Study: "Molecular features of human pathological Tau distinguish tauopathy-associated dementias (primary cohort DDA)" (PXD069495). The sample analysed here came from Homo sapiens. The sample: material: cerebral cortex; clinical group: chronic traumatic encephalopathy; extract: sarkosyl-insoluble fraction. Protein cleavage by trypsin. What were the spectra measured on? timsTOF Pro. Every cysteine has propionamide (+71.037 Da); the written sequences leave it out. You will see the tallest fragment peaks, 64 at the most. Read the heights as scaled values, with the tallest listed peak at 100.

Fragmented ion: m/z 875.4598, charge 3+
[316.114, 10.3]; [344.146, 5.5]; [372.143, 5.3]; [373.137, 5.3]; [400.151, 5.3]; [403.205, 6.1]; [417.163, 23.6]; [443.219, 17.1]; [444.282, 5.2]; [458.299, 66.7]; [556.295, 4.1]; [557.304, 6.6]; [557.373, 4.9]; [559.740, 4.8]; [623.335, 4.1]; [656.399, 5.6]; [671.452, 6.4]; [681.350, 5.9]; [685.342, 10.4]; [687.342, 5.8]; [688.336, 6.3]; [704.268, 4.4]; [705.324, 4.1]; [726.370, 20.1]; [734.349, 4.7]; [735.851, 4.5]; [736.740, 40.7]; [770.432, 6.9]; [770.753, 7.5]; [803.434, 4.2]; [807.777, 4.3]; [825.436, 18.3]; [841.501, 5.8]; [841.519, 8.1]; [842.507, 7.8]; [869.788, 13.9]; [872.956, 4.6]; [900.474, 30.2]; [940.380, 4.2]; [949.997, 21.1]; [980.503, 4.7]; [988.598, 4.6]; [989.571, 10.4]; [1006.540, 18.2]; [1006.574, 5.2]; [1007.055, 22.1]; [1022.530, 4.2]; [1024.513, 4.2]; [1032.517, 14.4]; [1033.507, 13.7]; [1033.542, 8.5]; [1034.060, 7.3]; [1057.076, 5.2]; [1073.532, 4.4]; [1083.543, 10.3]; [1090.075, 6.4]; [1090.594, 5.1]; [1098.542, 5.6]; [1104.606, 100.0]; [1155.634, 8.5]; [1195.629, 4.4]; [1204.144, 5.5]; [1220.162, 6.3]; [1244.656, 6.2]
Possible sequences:
#1 GEETPVIVGSALCALEGRDPELGLK [probable, 90%]
Modifications: only the fixed ones
Molecular formula: C113H190N30O39S
Calculated mass: 2623.3527 Da
Error: +1.8 ppm
Share of listed intensity explained: 40%
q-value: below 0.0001
Precursor neutral mass: 2623.358 Da
Residues the ladder does not order: G1-E3, P5-V6, G9-L15, E16-D19, E21-K25
Assigned peaks:
* 316.114 = b3
* 417.163 = b4
* 557.304 = y10²⁺
* 656.399 = y6
* 726.370 = b7
* 825.436 = b8
* 869.788 = p-NH3³⁺
* 900.474 = y17²⁺
* 949.997 = y18²⁺
* 1006.540 = y19²⁺
* 1022.530 = b11-H2O
* 1024.513 = b20-H2O²⁺
* 1033.507 = b20²⁺
* 1104.606 = y21²⁺